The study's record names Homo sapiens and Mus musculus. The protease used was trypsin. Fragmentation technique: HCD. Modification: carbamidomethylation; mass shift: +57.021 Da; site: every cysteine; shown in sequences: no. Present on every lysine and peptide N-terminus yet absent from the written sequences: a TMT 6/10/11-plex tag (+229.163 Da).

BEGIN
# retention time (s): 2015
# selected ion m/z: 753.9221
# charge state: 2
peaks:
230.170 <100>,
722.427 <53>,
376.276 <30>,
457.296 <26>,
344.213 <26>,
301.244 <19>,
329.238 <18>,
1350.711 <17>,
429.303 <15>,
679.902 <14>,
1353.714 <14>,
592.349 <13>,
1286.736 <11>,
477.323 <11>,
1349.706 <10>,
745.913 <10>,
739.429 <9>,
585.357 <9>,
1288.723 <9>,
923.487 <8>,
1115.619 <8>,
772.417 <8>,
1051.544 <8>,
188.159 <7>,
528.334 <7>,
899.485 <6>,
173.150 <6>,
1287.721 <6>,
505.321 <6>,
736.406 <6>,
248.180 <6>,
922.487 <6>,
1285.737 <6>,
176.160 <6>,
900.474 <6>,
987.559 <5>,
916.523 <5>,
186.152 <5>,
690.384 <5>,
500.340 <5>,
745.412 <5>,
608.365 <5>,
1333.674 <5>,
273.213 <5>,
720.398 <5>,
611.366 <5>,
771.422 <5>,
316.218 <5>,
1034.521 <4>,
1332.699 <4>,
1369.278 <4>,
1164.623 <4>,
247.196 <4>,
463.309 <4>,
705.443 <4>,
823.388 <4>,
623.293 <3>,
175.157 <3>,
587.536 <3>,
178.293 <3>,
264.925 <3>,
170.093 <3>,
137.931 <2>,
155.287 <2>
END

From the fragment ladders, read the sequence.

Precursor: m/z 753.9221; charge: 2+; neutral mass: 1505.830 Da.

y ions: C-terminus first, starting mass water plus a proton (19.018):
y1 376.276: +357.258 = K(+229.16)
y2 477.323: +101.047 = T
y3 608.365: +131.042 = M
y(n) 922.487: +314.122 = a gap that could be Q + W
Taking the last y ion from MH+ leaves 584.35 = a stretch of undetermined residues

We read the b series from the N-terminus, starting from a proton (1.007):
b1 344.213: +343.206 = N with the terminal +229.16
b2 457.296: +113.083 = L/I
b3 585.357: +128.061 = Q
b(n) 771.422: +186.065 = a gap that could be W, or A + D, or E + G
b(n) 899.485: +128.063 = Q
Going from the last b ion to the whole peptide (MH+ minus water): 589.34 = a stretch of undetermined residues

Putting the steps together: NLQ[186.065]QMTK. This is not a full sequence. Read L as L or I.

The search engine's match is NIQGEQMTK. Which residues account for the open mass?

186.065 Da is GE, whose residues add up to 186.064.
The peptide's calculated mass is 1505.828 Da.

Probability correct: 99%
Ions assigned: 230.170 = cleaved tag, 376.276 = y1, 457.296 = b2, 344.213 = b1, 429.303 = a2, 477.323 = y2, 585.357 = b3, 899.485 = b6, 922.487 = y6, 745.412 = precursor-NH3²⁺, 608.365 = y3, 771.422 = b5, 316.218 = a1